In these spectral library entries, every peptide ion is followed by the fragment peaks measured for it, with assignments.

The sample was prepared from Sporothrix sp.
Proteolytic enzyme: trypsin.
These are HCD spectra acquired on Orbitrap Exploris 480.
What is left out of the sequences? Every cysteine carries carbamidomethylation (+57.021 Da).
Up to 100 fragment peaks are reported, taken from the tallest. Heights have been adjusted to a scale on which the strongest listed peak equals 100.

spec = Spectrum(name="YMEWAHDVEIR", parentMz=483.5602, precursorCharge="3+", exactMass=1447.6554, data={120.08: 14, 126.06: 2, 129.10: 9, 130.07: 3, 130.09: 3, 136.08: (28, "Imm-Y"), 143.08: 2, 143.12: 2, 147.11: 5, 155.08: 3, 157.06: 2, 157.10: 2, 157.13: 2, 158.09: (2, "y1-NH3"), 159.09: (7, "Imm-W"), 169.13: 7, 171.11: 3, 173.13: 2, 175.12: (7, "y1"), 181.10: 2, 183.15: 15, 185.17: 2, 195.11: 2, 197.13: 3, 199.11: 4, 199.18: 4, 201.12: 2, 203.10: 2, 211.14: 14, 212.10: 3, 212.14: 2, 213.09: 2, 215.14: 100, 217.14: 4, 219.11: 12, 226.12: 2, 226.50: 2, 227.18: 2, 229.16: 2, 230.11: 2, 241.08: 2, 244.13: 3, 244.17: 3, 250.14: (2, "y4-NH3++"), 267.12: (7, "a2"), 272.17: 2, 288.20: (6, "y2"), 294.18: 2, 308.20: 10, 316.19: 11, 345.20: 2, 352.16: 2, 358.21: 2, 384.71: (5, "y6++"), 391.24: 3, 409.25: 6, 417.74: 3, 418.24: 2, 420.22: (3, "y7++"), 421.28: 2, 439.18: 3, 504.32: 2, 504.75: (2, "y8-NH3++"), 513.26: (2, "y8++"), 516.32: (3, "y4"), 519.29: 2, 520.28: 2, 522.33: 2, 525.28: 2, 537.31: 7, 538.30: 6, 568.78: (4, "y9-H2O++"), 594.34: 3, 620.34: 7, 621.34: 7, 622.40: 4, 631.34: (6, "y5"), 638.36: 12, 639.35: 8, 640.33: 2, 643.31: (2, "y10++"), 650.39: 6, 651.38: 5, 705.43: 2, 707.41: 3, 722.42: 2, 723.44: 5, 724.43: 4, 733.43: 6, 734.42: 8, 737.42: 8, 738.39: 8, 739.39: 3, 751.44: 7, 752.42: 6, 768.40: (5, "y6"), 808.47: 3, 834.47: 2, 839.44: (4, "y7"), 851.48: 4})
Estimated confidence: 99%

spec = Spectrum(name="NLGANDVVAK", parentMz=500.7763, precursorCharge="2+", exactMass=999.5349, data={120.08: 8, 126.05: 4, 127.09: 2, 129.07: 2, 129.10: (28, "y1-H2O"), 130.05: 2, 130.09: (14, "y1-NH3"), 136.08: 5, 140.07: 1, 141.10: 1, 143.08: 2, 143.12: 2, 147.08: 2, 147.11: (21, "y1"), 155.08: 4, 155.12: 4, 157.10: 2, 158.09: 1, 167.08: 1, 171.08: 2, 171.11: 3, 173.06: 2, 173.09: 3, 173.13: 7, 175.12: 7, 181.06: 1, 183.11: 5, 183.15: 7, 185.09: 3, 185.13: 2, 186.12: 2, 187.11: 2, 195.11: 1, 197.13: 2, 199.07: 2, 199.11: 1, 199.18: 2, 200.14: (17, "a2"), 201.12: (5, "y2-NH3"), 203.10: 4, 204.13: 6, 208.07: 1, 209.13: 4, 211.11: (1, "b2-NH3"), 211.14: 5, 215.14: 1, 217.12: 1, 218.15: (4, "y2"), 226.08: 2, 226.12: 2, 228.14: (4, "b2"), 233.17: 2, 244.17: 1, 260.20: 3, 283.18: 4, 288.64: 1, 295.10: 1, 297.16: 2, 301.19: 100, 314.17: 2, 317.22: (3, "y3"), 323.10: 1, 330.73: 4, 331.23: 1, 340.12: 2, 346.15: 4, 358.14: 2, 364.22: 2, 387.28: 2, 394.68: 11, 415.27: 2, 416.28: (1, "y4"), 441.29: 2, 443.21: 6, 457.20: 2, 474.23: 2, 486.34: 2, 492.27: 2, 514.34: 2, 545.30: 1, 565.30: 2, 593.31: 8, 595.29: 1, 618.31: 1, 659.36: 1, 660.45: 6, 661.44: 2, 691.30: 8, 712.38: 3, 713.36: 2, 716.39: (2, "y7"), 723.35: 2, 740.37: 10, 771.33: 2, 773.42: (9, "y8"), 788.35: 16, 791.34: 2, 853.47: 3, 886.41: 1, 896.48: 2})
Estimated confidence: 99%

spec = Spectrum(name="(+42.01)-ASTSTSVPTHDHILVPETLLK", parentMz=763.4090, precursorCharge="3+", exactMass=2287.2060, data={120.08: 43, 125.07: 7, 129.10: (32, "y1-H2O"), 130.09: (11, "y1-NH3"), 136.08: 28, 143.08: 25, 147.11: (26, "y1"), 155.08: 6, 161.09: 15, 171.08: 27, 175.12: 16, 183.08: (7, "b2-H2O"), 183.15: 11, 185.09: 7, 187.15: (8, "y3++"), 189.09: 13, 199.11: 6, 201.09: (15, "b2"), 201.12: 12, 211.14: 11, 212.10: 9, 215.14: 16, 226.12: 14, 226.49: 8, 227.10: 9, 229.16: (17, "y4-NH3++"), 230.11: 13, 240.10: 10, 244.13: 15, 256.13: 9, 258.11: 15, 260.20: (17, "y2"), 266.11: 16, 270.15: 7, 272.12: 15, 284.12: (46, "b3-H2O"), 302.14: (10, "b3"), 310.14: (11, "internal PET-H2O"), 313.19: 16, 328.15: (9, "internal PET"), 341.18: 7, 347.23: 10, 353.15: 16, 357.18: 7, 358.22: 6, 371.16: (27, "b4-H2O"), 400.23: 6, 419.19: 11, 441.23: (9, "internal PETL"), 442.28: 7, 451.20: (9, "internal PTHD"), 472.20: (8, "b5-H2O"), 474.33: (8, "y4"), 488.21: 14, 494.30: 6, 506.23: 7, 539.33: 24, 541.23: 13, 559.24: (6, "b6-H2O"), 607.39: 14, 632.29: (7, "b12++"), 699.40: (7, "y12-NH3++"), 700.43: (57, "y6"), 701.44: 24, 702.40: 18, 707.91: (9, "y12++"), 722.41: 15, 745.38: (8, "b14++"), 747.38: 8, 748.40: 10, 755.38: 6, 765.41: 100, 797.95: (19, "y14-H2O++"), 799.50: (16, "y7"), 806.96: (56, "y14++"), 814.43: 9, 817.42: 9, 856.48: (8, "y15++"), 874.47: 7, 888.45: 6, 900.01: (12, "y16++"), 912.58: (16, "y8"), 913.49: 20, 918.48: 6, 919.48: 9, 920.47: 6, 950.54: (12, "y17++"), 959.52: 8, 985.52: (6, "y18-NH3++"), 994.05: (16, "y18++"), 1012.52: 7, 1025.66: (10, "y9"), 1082.52: 7, 1137.58: 6, 1162.74: (18, "y10"), 1200.63: 8, 1240.59: 8, 1277.75: (12, "y11"), 1287.68: 6, 1288.68: 7})
Estimated confidence: 99%